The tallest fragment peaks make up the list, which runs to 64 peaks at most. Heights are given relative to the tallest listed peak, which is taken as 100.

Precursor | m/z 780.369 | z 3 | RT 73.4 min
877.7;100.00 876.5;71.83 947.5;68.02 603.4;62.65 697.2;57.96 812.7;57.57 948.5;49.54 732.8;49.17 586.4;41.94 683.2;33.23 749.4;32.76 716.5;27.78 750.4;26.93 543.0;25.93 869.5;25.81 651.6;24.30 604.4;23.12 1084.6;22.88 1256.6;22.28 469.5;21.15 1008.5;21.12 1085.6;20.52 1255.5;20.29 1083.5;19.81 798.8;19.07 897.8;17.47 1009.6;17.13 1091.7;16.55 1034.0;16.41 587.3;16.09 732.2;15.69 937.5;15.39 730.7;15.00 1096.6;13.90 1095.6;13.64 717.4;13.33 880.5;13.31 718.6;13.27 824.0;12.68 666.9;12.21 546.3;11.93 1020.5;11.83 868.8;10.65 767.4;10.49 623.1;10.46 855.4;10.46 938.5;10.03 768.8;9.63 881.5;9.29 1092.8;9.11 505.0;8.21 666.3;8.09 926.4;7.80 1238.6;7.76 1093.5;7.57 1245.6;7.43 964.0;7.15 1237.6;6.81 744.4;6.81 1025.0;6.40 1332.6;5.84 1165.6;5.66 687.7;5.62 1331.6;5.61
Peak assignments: 546.3 [y5], 603.4 [y6], 716.5 [y7], 876.5 [y8], 947.5 [y9], 1084.6 [y10], 543.0 [y10^2], 623.1 [y11^2], 1331.6 [y12], 666.3 [y12^2], 730.7 [y14^2], 877.7 [y16^2], 586.4 [b4], 749.4 [b5], 880.5 [b6], 937.5 [b7], 1008.5 [b8], 1095.6 [b9], 1255.5 [b10], 697.2 [b11^2], 732.8 [b12^2], 812.7 [b13^2], 1034.0 [b18^2], 1237.6 [b10-H2O], 587.3 [b4 iso1], 604.4 [y6 iso1], 717.4 [y7 iso1], 881.5 [b6 iso1], 938.5 [b7 iso1], 948.5 [y9 iso1], 1009.6 [b8 iso1], 1332.6 [y12 iso1]
What it could be:
1) (+229.16)-ALGDYMGASC(+57.02)HAC(+57.02)IGGTNVR 0.99
Bonds covered: 13 of 19
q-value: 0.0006
Specificity: one end was not made by the enzyme
Order not fixed by the main ion series: A1-D4, G16-N18, V19-R20

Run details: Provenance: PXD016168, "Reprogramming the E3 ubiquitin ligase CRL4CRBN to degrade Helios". The specimen is from Homo sapiens. The sample: run type: fraction series; strain: Jurkat; material: cells; health: T-cell acute lymphoblastic leukemia cell line; time: 4 hours; tmt channels: vehicle (DMSO) x3, ALV1 1 µM, ALV2 1 µM; fraction: 7. Digested with trypsin. The spectra come from Orbitrap Fusion Lumos, and fragmentation was by CID. Fragments were measured at unit resolution, so match them within 0.5 m/z.